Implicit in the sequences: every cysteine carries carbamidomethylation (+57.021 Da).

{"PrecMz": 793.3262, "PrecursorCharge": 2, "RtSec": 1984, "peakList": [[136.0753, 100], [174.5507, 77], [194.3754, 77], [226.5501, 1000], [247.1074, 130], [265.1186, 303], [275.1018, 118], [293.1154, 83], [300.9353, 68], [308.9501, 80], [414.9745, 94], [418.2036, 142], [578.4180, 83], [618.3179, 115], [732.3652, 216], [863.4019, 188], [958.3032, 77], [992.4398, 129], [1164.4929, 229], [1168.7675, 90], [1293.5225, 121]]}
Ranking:
* EYEGDEMNSINER, probability 99%
Formula: C63H96N18O28S
Calculated monoisotopic mass: 1584.6362 Da
Explained intensity: 50%
Backbone bonds with an ion: 7 of 12
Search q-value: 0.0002
Source protein: Glycoside hydrolase family 5 domain-containing protein (FOMPIDRAFT_139258, S8ECE4)
Residues: 306-318
Observed mass: 1584.638 Da
Residues the ladder does not order: E1-Y2, G4-D5, S9-I10, N11-R13
Annotation:
136.08  Y immonium
265.12  a2
275.10  b2-H2O
293.12  b2
418.20  y3
618.32  y5
732.37  y6
863.40  y7
992.44  y8
1164.49  y10
1293.52  y11

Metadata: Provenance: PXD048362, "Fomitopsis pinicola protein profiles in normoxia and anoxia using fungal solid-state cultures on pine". This sample is of Fomitopsis pinicola origin. Protein cleavage by trypsin. MS/MS acquired on Orbitrap Exploris 480.